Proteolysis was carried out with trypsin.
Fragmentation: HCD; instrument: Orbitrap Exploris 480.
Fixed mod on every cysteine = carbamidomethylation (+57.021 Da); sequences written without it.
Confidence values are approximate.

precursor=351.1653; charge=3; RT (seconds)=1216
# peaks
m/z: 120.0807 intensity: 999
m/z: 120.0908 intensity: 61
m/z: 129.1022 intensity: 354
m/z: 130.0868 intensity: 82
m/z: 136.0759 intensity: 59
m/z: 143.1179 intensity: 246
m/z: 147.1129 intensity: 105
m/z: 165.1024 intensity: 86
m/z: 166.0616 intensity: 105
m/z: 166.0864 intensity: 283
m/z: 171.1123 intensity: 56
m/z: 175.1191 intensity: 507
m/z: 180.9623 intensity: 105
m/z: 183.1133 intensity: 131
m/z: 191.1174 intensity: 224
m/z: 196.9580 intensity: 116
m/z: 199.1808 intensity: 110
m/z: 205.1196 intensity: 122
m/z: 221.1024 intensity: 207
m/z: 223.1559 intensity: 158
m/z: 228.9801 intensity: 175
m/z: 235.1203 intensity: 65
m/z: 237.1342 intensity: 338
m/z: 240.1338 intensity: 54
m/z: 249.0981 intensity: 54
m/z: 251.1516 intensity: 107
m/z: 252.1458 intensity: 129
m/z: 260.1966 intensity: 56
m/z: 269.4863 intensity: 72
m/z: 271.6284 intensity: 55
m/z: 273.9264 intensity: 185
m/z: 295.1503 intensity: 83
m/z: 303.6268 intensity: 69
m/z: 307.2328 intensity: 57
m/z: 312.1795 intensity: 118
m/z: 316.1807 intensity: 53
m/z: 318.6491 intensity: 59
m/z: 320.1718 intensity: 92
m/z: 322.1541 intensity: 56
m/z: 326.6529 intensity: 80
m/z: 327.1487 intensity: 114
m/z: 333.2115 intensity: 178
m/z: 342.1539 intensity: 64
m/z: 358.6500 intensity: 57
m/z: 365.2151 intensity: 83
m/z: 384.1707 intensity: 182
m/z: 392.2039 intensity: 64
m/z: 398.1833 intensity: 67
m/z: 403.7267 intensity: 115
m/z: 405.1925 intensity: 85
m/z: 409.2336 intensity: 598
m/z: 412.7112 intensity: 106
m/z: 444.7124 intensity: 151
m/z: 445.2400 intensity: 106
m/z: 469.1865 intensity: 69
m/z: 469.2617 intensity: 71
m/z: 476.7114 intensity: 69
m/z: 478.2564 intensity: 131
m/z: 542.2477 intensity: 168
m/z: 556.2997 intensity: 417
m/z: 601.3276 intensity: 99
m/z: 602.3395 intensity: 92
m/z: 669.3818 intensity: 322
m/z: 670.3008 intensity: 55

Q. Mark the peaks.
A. 175.12 (y1) | 322.15 (y2) | 469.19 (y3) | 303.63 (y4++) | 476.71 (y7++) | 171.11 (b2) | 405.19 (y3-CH4SO) | 542.25 (y4-CH4SO) | 271.63 (y4-CH4SO++) | 444.71 (y7-CH4SO++) | 143.12 (a2) | 120.08 (immonium F)

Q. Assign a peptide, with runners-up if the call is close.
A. VAFQHM(ox)M(ox)R (99%)